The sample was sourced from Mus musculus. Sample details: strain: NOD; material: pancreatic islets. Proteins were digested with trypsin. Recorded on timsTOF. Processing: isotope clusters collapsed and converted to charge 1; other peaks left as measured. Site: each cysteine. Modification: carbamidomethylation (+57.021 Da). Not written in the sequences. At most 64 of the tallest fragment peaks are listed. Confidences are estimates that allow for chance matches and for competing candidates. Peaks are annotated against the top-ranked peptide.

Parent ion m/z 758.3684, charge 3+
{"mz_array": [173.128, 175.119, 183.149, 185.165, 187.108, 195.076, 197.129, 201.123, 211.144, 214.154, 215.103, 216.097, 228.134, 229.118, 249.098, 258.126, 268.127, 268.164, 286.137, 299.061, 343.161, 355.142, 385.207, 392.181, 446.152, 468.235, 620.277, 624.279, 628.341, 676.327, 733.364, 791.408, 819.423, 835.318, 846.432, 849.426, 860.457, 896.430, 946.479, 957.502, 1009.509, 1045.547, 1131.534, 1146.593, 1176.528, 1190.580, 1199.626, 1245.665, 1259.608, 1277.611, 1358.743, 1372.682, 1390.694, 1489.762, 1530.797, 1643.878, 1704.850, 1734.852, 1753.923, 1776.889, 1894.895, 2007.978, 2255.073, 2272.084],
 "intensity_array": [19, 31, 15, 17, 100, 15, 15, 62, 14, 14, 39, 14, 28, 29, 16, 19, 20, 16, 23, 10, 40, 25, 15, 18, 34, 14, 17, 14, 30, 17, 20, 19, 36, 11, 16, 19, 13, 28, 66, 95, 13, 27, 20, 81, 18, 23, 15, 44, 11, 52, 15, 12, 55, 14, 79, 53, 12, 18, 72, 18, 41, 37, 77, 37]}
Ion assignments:
- y1, 175.119
- y5, 620.277
- y6, 733.364
- y7, 896.430
- y8, 1009.509
- y15, 1734.852
- y16, 1894.895
- y17, 2007.978
- b2-NH3, 249.098
- b10-NH3, 1176.528
- b11-NH3(2+), 624.279
Best hit: QHLCGPHLVEALYLVCGER plus a sodium ion in place of a proton (+21.982 Da), site not determined (confidence 40%)
Neutral mass: 2272.083 Da